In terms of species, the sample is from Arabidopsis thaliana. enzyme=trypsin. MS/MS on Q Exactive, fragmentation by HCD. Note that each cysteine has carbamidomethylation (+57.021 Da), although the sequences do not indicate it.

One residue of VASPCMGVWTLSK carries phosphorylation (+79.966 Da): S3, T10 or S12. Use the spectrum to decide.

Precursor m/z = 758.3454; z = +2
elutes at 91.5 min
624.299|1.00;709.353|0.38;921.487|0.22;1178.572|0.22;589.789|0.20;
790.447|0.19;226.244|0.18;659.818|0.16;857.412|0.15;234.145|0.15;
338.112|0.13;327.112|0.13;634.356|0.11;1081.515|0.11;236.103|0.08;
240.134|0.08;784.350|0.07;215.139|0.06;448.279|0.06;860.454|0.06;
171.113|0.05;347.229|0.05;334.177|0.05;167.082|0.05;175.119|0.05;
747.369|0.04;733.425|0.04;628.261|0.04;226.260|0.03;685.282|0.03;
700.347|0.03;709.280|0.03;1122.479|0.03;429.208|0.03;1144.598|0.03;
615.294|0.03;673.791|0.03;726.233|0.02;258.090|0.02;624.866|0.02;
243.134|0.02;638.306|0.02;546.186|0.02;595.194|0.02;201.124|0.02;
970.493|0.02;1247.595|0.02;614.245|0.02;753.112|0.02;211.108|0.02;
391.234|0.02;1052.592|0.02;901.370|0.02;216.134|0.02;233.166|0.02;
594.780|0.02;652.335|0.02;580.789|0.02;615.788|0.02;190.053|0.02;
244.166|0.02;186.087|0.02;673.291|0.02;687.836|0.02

y10 2+ at 589.789, y8 at 921.487 and y10 at 1178.572 can be matched with the modification on S3, but not with it on T10. Checked against y10 2+ at 589.789, y8 at 921.487 and y10 at 1178.572: S3 fits, no fit for S12. Answer: S3 (VAS(+79.97)PCMGVWTLSK).

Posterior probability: 0.99
Fragment matches: 171.11 (b2) | 201.12 (int(LS)) | 215.14 (int(TL)) | 216.13 (y2-H2O) | 234.15 (y2) | 240.13 (b3-H3PO4) | 258.09 (int(PC)) | 338.11 (b3) | 347.23 (y3) | 448.28 (y4) | 580.79 (y10-H2O 2+) | 589.79 (y10 2+) | 595.19 (b5) | 624.30 (y11-H3PO4 2+) | 628.26 (b6-H3PO4) | 634.36 (y5) | 659.82 (y12-H3PO4 2+) | 673.29 (y11 2+) | 673.79 (y11 2+ M+1) | 685.28 (b7-H3PO4) | 709.35 (precursor-H3PO4 2+) | 726.23 (b6) | 733.43 (y6) | 784.35 (b8-H3PO4) | 790.45 (y7) | 921.49 (y8) | 1081.52 (y9) | 1178.57 (y10) | 1247.60 (y11-H3PO4)